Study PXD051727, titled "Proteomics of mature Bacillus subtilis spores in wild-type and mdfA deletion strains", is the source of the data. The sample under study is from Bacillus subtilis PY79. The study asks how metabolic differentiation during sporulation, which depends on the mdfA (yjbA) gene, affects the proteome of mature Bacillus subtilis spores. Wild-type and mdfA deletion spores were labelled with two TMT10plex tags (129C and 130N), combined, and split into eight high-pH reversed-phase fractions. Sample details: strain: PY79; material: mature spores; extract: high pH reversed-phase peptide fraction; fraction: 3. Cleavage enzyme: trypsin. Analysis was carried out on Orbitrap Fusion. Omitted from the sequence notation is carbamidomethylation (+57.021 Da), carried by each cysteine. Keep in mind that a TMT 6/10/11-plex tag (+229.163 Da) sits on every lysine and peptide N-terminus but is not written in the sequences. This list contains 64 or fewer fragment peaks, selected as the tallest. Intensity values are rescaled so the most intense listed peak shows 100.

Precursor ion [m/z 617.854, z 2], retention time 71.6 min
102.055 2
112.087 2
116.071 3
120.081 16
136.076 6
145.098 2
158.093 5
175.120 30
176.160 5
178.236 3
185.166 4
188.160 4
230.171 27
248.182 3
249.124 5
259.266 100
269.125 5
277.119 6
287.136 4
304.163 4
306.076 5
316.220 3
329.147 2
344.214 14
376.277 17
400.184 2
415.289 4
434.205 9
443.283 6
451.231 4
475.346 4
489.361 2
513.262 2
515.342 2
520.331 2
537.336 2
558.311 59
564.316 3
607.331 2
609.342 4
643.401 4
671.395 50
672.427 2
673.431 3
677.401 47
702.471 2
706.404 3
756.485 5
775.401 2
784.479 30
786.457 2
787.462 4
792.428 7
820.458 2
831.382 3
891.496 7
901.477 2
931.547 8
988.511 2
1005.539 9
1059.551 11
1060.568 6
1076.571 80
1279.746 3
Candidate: NVDLIFER
Certainty: 99%
Molecular formula: C53[13C]4H92N13[15N]O16; Matched intensity: 54%; Bonds covered: 7 of 7; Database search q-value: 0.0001; From protein: Adenylosuccinate lyase (purB, P12047)
Peak annotations:
mz,ion
102.055,Imm-E
112.087,Imm-R-17
120.081,Imm-F
158.093,y1-17
175.120,y1
230.171,intact tag
249.124,internal-FE-28
277.119,internal-FE
287.136,y2-17
304.163,y2
316.220,a1
344.214,b1
415.289,a2
434.205,y3-17
443.283,b2
451.231,y3
558.311,b3
564.316,y4
609.342,precursor-17^2+
643.401,a4
671.395,b4
677.401,y5
756.485,a5
775.401,y6-17
784.479,b5
792.428,y6
891.496,y7
931.547,b6